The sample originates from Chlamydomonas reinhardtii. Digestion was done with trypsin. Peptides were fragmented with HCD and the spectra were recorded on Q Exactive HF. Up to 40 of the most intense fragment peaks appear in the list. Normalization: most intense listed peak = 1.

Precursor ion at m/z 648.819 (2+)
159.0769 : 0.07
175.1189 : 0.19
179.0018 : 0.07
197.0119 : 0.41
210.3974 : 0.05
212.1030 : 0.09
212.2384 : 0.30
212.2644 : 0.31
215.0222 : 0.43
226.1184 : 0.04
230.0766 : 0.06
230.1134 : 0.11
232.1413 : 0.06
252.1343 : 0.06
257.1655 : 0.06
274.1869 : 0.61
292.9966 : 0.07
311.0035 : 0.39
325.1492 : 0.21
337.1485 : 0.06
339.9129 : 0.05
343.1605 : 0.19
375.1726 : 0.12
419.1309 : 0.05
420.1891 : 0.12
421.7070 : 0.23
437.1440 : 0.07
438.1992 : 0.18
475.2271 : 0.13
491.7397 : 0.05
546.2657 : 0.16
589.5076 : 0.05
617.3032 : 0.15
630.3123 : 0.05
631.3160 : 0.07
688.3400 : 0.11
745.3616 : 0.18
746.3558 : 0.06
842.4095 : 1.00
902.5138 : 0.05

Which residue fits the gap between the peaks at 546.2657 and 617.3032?
The residue mass of alanine (A) is 71.0371, which matches the gap of 71.0375.

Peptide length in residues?
The peptide has 15 residues.

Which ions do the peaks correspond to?
175.1189 [y1 +R]; 232.1413 [y2 +G]; 475.2271 [y5 +GGE]; 546.2657 [y6 +A]; 617.3032 [y7 +A]; 688.3400 [y8 +A]; 745.3616 [y9 +G]; 842.4095 [y10 +P]; 421.7070 [y10^2]; 226.1184 [b2 +QP]; 491.7397 [y12-H2O^2]; 337.1485 [b4-NH3]; 438.1992 [b5-NH3]; 212.1030 [internal AGT-H2O]; 230.1134 [internal AGT]

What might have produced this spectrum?
QPAGTPGAAAGGEGR 0.99

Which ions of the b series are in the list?
b2.